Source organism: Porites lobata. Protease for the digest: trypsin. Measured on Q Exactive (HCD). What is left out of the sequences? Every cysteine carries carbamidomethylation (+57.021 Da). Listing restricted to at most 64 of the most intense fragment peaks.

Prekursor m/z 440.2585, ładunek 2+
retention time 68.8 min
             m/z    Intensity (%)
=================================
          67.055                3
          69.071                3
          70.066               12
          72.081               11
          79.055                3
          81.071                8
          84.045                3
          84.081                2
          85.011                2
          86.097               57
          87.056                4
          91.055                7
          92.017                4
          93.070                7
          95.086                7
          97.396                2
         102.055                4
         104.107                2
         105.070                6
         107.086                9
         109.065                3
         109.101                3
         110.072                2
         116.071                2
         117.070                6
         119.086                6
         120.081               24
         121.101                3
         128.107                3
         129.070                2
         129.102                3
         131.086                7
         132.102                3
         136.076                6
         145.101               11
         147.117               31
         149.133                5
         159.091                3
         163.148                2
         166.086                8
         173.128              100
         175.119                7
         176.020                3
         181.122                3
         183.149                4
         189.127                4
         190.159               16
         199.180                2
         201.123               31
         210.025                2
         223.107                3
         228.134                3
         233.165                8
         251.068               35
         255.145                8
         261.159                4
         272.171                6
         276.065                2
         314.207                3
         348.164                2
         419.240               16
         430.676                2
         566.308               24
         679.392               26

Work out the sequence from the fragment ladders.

Precursor m/z = 440.2585, charge = 2+, neutral mass = 878.502 Da.

From a start of water plus a proton (19.018), the y ions read from the C-terminal end:
y1 175.119: +156.101 = R
y2 272.171: +97.052 = P
y3 419.240: +147.069 = F
y4 566.308: +147.068 = F
y5 679.392: +113.084 = L/I
MH+ exceeds the last y ion by 200.12, corresponding to perhaps L/I + S, or T + V (order unknown)

The b ions, taken from the N-terminus, build up from a proton (1.007):
b2 201.123: +200.116 = perhaps L/I + S, or T + V (order unknown)
b3 314.207: +113.084 = L/I

From these steps alone: <gap 200.116>LFFPR. Read L as L or I.

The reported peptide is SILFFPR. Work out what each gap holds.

SI accounts for the 200.116 gap (calc. 200.116).
Total: 878.501 Da calculated, 878.502 Da from the precursor.

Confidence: secure
Fragment annotation:
m/z 175.119: y1
m/z 272.171: y2
m/z 419.240: y3
m/z 566.308: y4
m/z 679.392: y5
m/z 201.123: b2
m/z 314.207: b3
m/z 255.145: y2-NH3
m/z 173.128: a2
m/z 233.165: internal LF-CO
m/z 261.159: internal LF
m/z 70.066: Imm-P
m/z 86.097: Imm-L/I
m/z 120.081: Imm-F